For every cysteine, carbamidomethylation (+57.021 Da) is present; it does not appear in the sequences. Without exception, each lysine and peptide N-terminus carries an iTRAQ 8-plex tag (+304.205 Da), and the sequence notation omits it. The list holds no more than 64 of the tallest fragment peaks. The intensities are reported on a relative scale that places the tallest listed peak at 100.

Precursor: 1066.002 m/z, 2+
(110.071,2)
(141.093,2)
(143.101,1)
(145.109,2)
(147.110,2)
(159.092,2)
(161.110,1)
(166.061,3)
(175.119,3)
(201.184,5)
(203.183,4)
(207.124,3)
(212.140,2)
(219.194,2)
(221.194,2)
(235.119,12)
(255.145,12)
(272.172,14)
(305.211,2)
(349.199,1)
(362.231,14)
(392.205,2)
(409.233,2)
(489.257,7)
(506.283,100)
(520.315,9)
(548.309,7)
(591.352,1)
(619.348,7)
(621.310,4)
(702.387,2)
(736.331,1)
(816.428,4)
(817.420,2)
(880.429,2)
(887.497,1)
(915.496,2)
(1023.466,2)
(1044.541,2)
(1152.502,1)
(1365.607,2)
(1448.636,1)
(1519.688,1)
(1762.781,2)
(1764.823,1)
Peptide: GWAM(+15.99)NVEWTDDPHPR, 0.99
Modified residues: oxidation on M4; Formula: C87[13C]7H135N26[15N]O28S; Calculated monoisotopic mass: 2129.9896 Da; Matched intensity: 87%; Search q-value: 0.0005; Protein: Multifunctional fusion protein (rbcS, Q9TK51); Residues: 30-44; Neutral mass: 2129.989 Da; Residues whose order the peaks leave open: W8-T9
Annotated peaks:
immonium H: 110.071
immonium W: 159.092
y1: 175.119
internal PH-CO: 207.124
internal PH: 235.119
y2-NH3: 255.145
y2: 272.172
intact tag: 305.211
b1: 362.231
y3-NH3: 392.205
y3: 409.233
y4-NH3: 489.257
y4: 506.283
a2: 520.315
b2: 548.309
a3: 591.352
b3: 619.348
y5: 621.310
b4-CH4SO: 702.387
y6: 736.331
b5-CH4SO: 816.428
b5: 880.429
b6-CH4SO: 915.496
y8: 1023.466
b7-CH4SO: 1044.541
y9: 1152.502
y11: 1365.607
y13-CH4SO: 1519.688

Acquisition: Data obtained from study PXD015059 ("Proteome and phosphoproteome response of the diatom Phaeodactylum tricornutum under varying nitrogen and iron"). The sample analysed here came from Phaeodactylum tricornutum. The sample: material: cells. Enzyme: trypsin. Tandem mass spectra were obtained on LTQ Orbitrap Velos.